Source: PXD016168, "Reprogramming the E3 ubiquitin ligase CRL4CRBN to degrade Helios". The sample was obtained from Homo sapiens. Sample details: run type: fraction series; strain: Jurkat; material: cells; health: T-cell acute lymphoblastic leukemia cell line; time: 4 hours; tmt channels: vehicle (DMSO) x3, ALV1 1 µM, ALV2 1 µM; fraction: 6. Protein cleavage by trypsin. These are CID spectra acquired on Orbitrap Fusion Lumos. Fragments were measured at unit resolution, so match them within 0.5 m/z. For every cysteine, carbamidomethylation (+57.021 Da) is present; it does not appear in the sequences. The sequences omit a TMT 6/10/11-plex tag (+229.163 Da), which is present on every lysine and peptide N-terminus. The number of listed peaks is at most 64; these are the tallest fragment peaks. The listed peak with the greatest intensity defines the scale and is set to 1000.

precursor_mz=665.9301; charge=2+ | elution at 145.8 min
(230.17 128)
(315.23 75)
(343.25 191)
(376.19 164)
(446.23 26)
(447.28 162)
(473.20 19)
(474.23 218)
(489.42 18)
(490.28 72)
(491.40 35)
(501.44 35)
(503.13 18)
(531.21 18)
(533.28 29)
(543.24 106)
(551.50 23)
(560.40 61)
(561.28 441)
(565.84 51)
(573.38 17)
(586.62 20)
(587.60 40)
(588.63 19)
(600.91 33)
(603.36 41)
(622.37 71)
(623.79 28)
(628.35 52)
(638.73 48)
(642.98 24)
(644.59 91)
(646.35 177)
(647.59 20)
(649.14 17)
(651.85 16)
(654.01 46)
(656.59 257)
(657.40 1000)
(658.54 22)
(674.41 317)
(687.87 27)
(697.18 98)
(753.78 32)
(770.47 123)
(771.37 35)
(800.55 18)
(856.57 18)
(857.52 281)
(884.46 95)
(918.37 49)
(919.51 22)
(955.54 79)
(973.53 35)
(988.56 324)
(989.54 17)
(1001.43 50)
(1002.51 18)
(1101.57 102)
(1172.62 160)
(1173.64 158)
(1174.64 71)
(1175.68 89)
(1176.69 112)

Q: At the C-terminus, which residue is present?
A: K = lysine.

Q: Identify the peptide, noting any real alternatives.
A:
#1 LMSLPIAK (prob. 99%)

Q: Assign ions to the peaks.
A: 315.23 [a1]; 343.25 [b1]; 376.19 [y1]; 446.23 [a2]; 447.28 [y2]; 474.23 [b2]; 533.28 [a3]; 543.24 [b3-H2O]; 560.40 [y3]; 561.28 [b3]; 646.35 [a4]; 657.40 [y4]; 658.54 [y4 13C]; 674.41 [b4]; 770.47 [y5]; 771.37 [b5]; 857.52 [y6]; 884.46 [b6]; 955.54 [b7]; 988.56 [y7]; 989.54 [y7 13C]

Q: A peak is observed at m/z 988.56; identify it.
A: m/z 988.56 is due to y7, that is, the last 7 residues (MSLPIAK), charge 1+.